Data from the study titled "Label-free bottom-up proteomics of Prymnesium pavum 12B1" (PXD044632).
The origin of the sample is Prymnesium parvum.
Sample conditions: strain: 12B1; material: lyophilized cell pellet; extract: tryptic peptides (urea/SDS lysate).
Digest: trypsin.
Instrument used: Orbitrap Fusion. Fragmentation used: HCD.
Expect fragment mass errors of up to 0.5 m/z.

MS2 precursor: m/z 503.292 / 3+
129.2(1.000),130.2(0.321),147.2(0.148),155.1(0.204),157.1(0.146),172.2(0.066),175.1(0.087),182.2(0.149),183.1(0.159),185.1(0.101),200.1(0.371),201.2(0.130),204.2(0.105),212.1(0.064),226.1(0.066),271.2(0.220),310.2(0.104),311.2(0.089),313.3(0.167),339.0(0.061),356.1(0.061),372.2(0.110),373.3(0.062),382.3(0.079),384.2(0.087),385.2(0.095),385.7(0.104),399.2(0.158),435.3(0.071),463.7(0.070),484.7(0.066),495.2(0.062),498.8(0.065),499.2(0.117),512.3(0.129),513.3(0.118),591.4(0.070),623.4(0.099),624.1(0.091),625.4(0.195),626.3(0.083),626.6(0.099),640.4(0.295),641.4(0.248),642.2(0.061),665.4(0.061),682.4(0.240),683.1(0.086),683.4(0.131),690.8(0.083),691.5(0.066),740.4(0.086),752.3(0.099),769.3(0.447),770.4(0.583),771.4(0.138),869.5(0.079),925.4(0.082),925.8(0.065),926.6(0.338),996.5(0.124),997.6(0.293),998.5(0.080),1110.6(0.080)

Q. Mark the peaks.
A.
ion	m/z
y1+	147.2
y2+	204.2
y4+	372.2
y6+	625.4
y6++	313.3
y7+	682.4
y8+	769.3
y8++	385.7
y10+	925.4
y10++	463.7
y11+	996.5
y11++	499.2
y15++	690.8
b2+	200.1
b4+	399.2
b5+	512.3
b7+	640.4
y1-H2O+	129.2
y7-NH3+	665.4
b2-H2O+	182.2
b2-NH3+	183.1
b3-H2O+	310.2
b4-NH3+	382.3
b7-NH3+	623.4
a2+	172.2
y6+ isotope	626.3

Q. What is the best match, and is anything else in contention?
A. KAQAIAGVSGPRPAGK
Chance of being right: 0.99

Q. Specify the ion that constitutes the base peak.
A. m/z 129.2: y1-H2O+, the last residue (K), charge 1+ after loss of water.

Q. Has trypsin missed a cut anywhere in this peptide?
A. Cleavage was missed after K1, for a total of 1.

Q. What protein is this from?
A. Nucleoside-diphosphate kinase (AB1Y20_013853, A0AB34IGK2), residues 221 to 236.

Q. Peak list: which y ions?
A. y1, y2, y4, y6, y7, y8, y10, y11 and y15.